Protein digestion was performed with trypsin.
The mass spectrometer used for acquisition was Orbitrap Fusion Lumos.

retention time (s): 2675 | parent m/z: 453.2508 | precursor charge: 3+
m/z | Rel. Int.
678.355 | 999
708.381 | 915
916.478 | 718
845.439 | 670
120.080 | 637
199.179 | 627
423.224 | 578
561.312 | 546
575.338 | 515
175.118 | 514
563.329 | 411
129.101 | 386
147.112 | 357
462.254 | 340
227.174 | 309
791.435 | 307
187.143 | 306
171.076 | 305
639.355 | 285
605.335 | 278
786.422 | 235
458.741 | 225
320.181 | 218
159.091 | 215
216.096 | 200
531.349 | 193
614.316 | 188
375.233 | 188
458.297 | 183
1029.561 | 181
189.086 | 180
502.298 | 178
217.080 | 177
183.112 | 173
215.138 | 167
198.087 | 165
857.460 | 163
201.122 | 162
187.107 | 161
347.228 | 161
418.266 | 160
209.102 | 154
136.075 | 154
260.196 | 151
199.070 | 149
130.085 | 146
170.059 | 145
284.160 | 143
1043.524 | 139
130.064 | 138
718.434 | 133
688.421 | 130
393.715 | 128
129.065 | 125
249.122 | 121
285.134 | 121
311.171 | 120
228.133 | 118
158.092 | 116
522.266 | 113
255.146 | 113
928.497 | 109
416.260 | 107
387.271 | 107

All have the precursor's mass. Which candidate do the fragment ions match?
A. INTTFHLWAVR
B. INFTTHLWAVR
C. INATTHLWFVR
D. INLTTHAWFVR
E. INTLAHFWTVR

Option E: INTLAHFWTVR. Count the b and y ions that match: 4 for A, 2 for B, 2 for C, 4 for D and 10 for E.

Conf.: 0.99
Annotation:
708.381,y5
916.478,y7
845.439,y6
120.080,imm. F
423.224,y6^2
561.312,y4
175.118,y1
458.741,y7^2
159.091,imm. W
614.316,y10-NH3^2
375.233,y3
1029.561,y8
311.171,b3-H2O
228.133,b2
158.092,y1-NH3